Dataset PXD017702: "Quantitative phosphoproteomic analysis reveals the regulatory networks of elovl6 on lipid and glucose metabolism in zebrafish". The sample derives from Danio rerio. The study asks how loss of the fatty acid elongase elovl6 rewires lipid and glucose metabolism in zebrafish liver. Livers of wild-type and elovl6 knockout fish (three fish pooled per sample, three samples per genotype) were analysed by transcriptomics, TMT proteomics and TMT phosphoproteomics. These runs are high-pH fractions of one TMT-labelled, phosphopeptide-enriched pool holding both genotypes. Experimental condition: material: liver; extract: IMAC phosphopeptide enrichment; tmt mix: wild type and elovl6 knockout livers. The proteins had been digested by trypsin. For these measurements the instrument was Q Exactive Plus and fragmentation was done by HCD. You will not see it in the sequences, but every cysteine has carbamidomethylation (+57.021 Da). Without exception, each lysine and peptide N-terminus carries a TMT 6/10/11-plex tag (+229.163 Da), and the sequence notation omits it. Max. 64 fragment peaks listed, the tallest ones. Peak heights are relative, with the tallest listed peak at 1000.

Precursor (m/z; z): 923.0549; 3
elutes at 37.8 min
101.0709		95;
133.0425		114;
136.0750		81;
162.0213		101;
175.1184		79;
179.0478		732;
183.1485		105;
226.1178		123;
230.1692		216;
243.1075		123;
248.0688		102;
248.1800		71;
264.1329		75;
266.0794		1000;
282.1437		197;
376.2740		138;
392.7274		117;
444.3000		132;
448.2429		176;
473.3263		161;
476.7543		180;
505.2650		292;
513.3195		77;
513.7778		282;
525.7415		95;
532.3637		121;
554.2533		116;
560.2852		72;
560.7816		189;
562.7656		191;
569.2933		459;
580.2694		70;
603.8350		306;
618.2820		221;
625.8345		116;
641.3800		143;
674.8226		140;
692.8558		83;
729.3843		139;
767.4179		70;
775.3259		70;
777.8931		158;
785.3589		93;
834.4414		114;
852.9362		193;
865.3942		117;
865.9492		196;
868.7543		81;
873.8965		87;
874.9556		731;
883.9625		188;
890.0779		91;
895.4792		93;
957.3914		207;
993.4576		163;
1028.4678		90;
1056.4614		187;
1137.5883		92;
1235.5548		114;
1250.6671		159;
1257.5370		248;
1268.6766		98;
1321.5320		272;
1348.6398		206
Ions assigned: 266.0794 (y2); 179.0478 (y1); 1321.5320 (y12); 1257.5370 (y12-CH4SO); 230.1692 (intact tag); 1348.6398 (b11-H3PO4); 282.1437 (int PPS); 993.4576 (b7-H3PO4); 641.3800 (b4-H3PO4); 444.3000 (b2); 243.1075 (int QGG); 865.3942 (b6-H3PO4); 1235.5548 (b10-H3PO4); 133.0425 (imm(C(cam))); 248.0688 (y2-H2O); 101.0709 (imm(Q)); 513.3195 (b3-H3PO4); 264.1329 (int PPS-H2O); 580.2694 (int PPSPSN)
Top candidate: TLS(+79.97)QGS(+79.97)QGGQLPPSPSNTM(+15.99)EVSC
Posterior probability: 90%
Chemical formula: C103[13C]4H178N29[15N]O47P2S2 | Precursor error: -1.9 ppm | Matched intensity: 37% | Bond coverage: 4 of 22 | Protein match: Protein NDRG2 (ndrg2, Q5PR98) | Species: Danio rerio | Precursor neutral mass: 2766.143 Da